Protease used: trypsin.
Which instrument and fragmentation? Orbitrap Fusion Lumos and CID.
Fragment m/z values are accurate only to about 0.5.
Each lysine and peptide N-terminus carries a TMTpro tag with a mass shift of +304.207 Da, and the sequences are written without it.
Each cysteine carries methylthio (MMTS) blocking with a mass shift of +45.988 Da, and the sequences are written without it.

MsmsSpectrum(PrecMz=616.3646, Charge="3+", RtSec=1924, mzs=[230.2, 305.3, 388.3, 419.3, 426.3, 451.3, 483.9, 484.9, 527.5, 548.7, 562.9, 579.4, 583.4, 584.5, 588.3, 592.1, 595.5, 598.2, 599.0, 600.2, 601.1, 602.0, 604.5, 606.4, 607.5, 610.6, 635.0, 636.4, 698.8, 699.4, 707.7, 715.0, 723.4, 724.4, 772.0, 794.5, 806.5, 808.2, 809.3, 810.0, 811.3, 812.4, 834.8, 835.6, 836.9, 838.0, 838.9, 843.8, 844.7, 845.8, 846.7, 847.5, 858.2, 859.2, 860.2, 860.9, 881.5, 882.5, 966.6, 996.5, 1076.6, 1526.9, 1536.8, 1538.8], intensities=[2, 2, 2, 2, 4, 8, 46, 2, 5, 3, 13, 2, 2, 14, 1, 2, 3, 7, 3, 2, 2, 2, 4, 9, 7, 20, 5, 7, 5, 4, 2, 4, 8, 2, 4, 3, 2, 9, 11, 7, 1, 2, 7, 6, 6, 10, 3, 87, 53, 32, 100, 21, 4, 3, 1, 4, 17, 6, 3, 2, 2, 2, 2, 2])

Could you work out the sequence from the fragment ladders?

The precursor appears at m/z 616.3646 with charge 3+; its neutral mass is 1846.072 Da.

y series from the C-terminal end, starting value H2O + H+ (19.018):
y1 451.3: +432.3 = K(+304.21)
y2 579.4: +128.1 = Q
y3 636.4: +57.0 = G
y4 723.4: +87.0 = S
y5 794.5: +71.1 = A
y6 881.5: +87.0 = S
y7 996.5: +115.0 = D
Gap from the last y ion to MH+: 850.6 = possibly K(+304.21) + N, after taking off the terminal +304.21

b ladder, starting at 1.007 for a proton, read from the N-terminus:
b1 419.3: +418.3 = N with the terminal +304.21
b3 966.6: +547.3 = possibly D + K(+304.21)

Given the precursor mass, the b ion at 419.3 and the y ion at 996.5 break bonds that are 432.3 apart: K(+304.21)

The sequence assigned to this spectrum is NKDSASGQK, and its computed mass is 1846.073 Da.

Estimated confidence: near certain, 99%
Explained peaks:
m/z 451.3: y1 +K
m/z 579.4: y2 +Q
m/z 636.4: y3 +G
m/z 723.4: y4 +S
m/z 794.5: y5 +A
m/z 881.5: y6 +S
m/z 996.5: y7 +D
m/z 715.0: y8^2+ +K
m/z 419.3: b1 +N
m/z 426.3: b2^2+ +K
m/z 966.6: b3 +D
m/z 483.9: b3^2+
m/z 527.5: b4^2+ +S
m/z 562.9: b5^2+ +A
m/z 606.4: b6^2+ +S
m/z 635.0: b7^2+ +G
m/z 698.8: b8^2+ +Q
m/z 610.6: p-H2O^3+
m/z 724.4: y4 isotope
m/z 882.5: y6 isotope